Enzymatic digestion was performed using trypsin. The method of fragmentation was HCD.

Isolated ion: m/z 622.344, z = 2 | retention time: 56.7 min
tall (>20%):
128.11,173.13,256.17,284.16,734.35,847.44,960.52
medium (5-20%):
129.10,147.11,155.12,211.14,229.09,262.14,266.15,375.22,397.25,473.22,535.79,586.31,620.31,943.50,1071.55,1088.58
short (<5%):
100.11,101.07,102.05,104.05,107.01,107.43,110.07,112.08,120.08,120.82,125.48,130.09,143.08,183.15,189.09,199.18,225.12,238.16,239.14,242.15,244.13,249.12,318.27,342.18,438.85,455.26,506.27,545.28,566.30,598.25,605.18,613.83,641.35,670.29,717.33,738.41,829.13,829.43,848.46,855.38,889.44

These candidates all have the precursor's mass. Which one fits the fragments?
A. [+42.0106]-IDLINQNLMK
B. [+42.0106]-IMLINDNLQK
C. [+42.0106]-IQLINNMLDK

The answer is C, [+42.0106]-IQLINNMLDK.

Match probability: 90%
Assignments:
* 128.11 = a1
* 960.52 = y8
* 284.16 = b2
* 847.44 = y7
* 734.35 = y6
* 256.17 = a2
* 1071.55 = y9-NH3
* 1088.58 = y9
* 397.25 = b3
* 262.14 = y2
* 147.11 = y1
* 620.31 = y5
* 535.79 = y9-H2O^2+
* 266.15 = b2-H2O
* 473.22 = int. INNM
* 375.22 = y3
* 129.10 = y1-H2O
* 229.09 = int. NN
* 943.50 = y8-NH3
* 130.09 = y1-NH3
* 613.83 = precursor-NH3^2+
* 506.27 = y4
* 101.07 = Q immonium
* 342.18 = int. INN
* 242.15 = int. QL
* 455.26 = int. LINN
* 104.05 = M immonium
* 738.41 = b6
* 829.43 = y7-H2O
* 717.33 = y6-NH3
* 244.13 = y2-H2O